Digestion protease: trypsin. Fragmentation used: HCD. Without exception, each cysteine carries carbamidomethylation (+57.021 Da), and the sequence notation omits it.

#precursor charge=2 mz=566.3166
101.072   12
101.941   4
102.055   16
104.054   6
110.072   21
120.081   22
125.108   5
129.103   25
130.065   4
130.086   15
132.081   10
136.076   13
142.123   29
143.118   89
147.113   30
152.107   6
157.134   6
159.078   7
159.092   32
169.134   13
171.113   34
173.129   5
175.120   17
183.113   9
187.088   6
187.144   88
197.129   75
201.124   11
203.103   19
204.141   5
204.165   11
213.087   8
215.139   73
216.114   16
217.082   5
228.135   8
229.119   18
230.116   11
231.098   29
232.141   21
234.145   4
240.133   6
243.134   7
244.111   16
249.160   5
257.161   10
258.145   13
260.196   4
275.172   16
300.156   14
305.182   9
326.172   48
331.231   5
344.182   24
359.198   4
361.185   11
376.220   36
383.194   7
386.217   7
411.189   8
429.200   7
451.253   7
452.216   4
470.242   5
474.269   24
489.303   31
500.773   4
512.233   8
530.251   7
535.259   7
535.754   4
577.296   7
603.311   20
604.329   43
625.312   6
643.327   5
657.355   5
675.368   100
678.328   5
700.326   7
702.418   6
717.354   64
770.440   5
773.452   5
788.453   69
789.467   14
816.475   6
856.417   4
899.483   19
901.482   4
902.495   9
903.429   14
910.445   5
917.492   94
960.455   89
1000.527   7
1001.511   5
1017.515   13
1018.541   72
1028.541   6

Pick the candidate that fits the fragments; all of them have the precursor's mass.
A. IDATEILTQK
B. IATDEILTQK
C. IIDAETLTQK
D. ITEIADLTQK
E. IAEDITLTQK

Choose D, ITEIADLTQK.

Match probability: 0.99
Peak identities:
y6: 675.368
y8: 917.492
a2: 187.144
b2-H2O: 197.129
b2: 215.139
y9: 1018.541
y7: 788.453
b3-H2O: 326.172
y5: 604.329
y3: 376.220
y4: 489.303
y1: 147.113
int. TE: 231.098
y1-H2O: 129.103
b3: 344.182
y8-H2O: 899.483
int. TE-CO: 203.103
int. DL: 229.119
y2: 275.172
E immonium: 102.055
y1-NH3: 130.086
int. IAD: 300.156
y2-NH3: 258.145
Q immonium: 101.072
int. DL-CO: 201.124
y2-H2O: 257.161
int. TE-H2O: 213.087
y9-H2O: 1000.527
int. EI: 243.134
y7-NH3^2: 386.217
int. EIAD: 429.200
b6: 643.327
y6-H2O: 657.355
y7-H2O: 770.440
y9-NH3: 1001.511
y9-H2O^2: 500.773